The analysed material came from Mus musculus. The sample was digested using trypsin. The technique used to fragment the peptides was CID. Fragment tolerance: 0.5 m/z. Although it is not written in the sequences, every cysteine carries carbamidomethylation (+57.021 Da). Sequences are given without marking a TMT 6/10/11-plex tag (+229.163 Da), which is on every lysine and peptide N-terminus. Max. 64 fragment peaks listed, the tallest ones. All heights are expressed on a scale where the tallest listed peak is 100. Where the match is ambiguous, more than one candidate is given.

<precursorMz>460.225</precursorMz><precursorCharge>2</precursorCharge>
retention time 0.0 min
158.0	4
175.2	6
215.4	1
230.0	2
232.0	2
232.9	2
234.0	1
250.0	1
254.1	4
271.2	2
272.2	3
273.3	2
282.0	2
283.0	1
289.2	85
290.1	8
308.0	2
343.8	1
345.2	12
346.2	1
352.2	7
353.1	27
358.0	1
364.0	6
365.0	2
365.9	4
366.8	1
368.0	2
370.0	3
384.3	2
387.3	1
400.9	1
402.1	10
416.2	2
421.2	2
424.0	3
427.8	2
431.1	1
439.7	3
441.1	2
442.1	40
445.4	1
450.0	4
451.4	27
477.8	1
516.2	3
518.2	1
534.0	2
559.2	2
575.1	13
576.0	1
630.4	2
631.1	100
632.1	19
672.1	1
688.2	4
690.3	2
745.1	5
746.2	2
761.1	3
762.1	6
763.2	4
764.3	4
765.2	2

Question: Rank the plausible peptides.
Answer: DGGGDGGR [near certain, 99%]

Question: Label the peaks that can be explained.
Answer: 175.2: y1 +R | 232.0: y2 +G | 289.2: y3 +G | 575.1: y7 | 345.2: b1 +D | 402.1: b2 +G | 516.2: b4 +GG | 631.1: b5 +D | 688.2: b6 +G | 745.1: b7 +G | 158.0: y1-NH3 | 441.1: b3-H2O | 451.4: prec-H2O++ | 576.0: y7 isotope | 632.1: b5 isotope | 746.2: b7 isotope

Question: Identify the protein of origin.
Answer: Threonine--tRNA ligase 1, cytoplasmic (Tars1, Q9D0R2), residues 36 to 43.

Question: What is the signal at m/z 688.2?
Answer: m/z 688.2 is b6: the first 6 residues (DGGGDG), charge 1+.